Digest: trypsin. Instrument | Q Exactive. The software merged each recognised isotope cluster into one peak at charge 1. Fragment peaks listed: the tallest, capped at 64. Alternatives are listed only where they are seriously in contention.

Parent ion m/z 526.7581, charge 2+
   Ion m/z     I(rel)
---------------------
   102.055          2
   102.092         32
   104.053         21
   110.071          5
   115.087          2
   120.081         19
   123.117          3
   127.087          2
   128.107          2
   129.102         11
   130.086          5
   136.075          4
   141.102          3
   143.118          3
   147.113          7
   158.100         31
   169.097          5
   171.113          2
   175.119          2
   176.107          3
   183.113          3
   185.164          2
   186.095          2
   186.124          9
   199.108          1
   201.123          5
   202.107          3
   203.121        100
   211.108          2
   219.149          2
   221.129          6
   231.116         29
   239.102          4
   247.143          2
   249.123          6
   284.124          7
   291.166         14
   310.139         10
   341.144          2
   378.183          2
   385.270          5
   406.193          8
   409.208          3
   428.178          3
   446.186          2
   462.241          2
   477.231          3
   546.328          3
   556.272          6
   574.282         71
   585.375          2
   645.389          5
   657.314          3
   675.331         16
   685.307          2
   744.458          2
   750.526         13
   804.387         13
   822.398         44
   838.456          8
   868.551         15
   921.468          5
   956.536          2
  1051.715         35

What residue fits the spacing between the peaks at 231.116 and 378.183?
Gap: 147.067 | Match: phenylalanine (F) | Residue mass: 147.068

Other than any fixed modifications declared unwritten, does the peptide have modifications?
None.

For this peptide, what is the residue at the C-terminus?
Lysine, symbol K.

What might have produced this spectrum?
MVFTPADGSK (near certain)

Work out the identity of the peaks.
104.053,immonium M
120.081,immonium F
129.102,y1-H2O
130.086,y1-NH3
141.102,PA-CO internal
147.113,y1
169.097,PA internal
171.113,TP-CO internal
199.108,TP internal
203.121,a2
219.149,VF-CO internal
221.129,FT-CO internal
231.116,b2
247.143,VF internal
249.123,FT internal
284.124,PAD internal
291.166,y3
341.144,PADG internal
378.183,b3
406.193,y4
428.178,PADGS internal
477.231,y5
556.272,y6-H2O
574.282,y6
657.314,y7-H2O
675.331,y7
804.387,y8-H2O
822.398,y8
921.468,y9

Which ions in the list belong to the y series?
y1, y3, y4, y5, y6, y7, y8 and y9.

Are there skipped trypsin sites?
No.